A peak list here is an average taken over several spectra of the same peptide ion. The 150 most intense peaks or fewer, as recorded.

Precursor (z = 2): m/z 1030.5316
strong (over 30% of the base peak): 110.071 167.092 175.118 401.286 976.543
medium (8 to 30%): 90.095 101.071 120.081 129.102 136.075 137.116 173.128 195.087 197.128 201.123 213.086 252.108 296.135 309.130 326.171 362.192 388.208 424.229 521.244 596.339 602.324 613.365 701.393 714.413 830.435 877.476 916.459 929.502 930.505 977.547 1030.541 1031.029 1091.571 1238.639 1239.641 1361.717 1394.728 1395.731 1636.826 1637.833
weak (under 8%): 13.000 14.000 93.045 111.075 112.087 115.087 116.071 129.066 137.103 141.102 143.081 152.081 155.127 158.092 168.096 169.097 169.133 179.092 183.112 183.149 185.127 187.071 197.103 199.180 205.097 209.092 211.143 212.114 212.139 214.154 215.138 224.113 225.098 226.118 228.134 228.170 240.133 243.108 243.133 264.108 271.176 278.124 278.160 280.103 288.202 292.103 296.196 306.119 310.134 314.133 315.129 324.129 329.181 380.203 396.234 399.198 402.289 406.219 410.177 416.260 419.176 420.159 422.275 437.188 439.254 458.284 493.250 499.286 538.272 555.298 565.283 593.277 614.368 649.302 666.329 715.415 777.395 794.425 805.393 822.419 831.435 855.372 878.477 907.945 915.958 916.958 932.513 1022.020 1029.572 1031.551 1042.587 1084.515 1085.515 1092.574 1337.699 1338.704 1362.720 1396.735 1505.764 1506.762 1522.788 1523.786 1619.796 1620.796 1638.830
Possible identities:
- AALGYSHGFNIVEVGEQIR: near certain
Formula: C92H142N26O28
Theoretical neutral mass: 2059.0487 Da
Bonds covered: 9 of 18
From protein: Ketol-acid reductoisomerase (NADP(+)) (ilvC, P05793)
Location: 126-144
Identified fragments: 175.118 -> y1; 288.202 -> y2; 416.260 -> y3; 602.324 -> y5; 701.393 -> y6; 830.435 -> y7; 929.502 -> y8; 1042.587 -> y9; 143.081 -> b2; 158.092 -> y1-NH3; 271.176 -> y2-NH3; 115.087 -> a2; 228.170 -> a3; 1022.020 -> precursor-NH3++; 1030.541 -> precursor++; 315.129 -> int. GEQ; 101.071 -> imm(Q); 110.071 -> imm(H); 112.087 -> imm(R-NH3); 120.081 -> imm(F); 136.075 -> imm(Y); 111.075 -> imm(H) iso1; 831.435 -> y7 iso1; 930.505 -> y8 iso1; 1031.029 -> precursor++ iso1

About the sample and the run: Source organism: Escherichia coli. MS2 fragmentation method: HCD.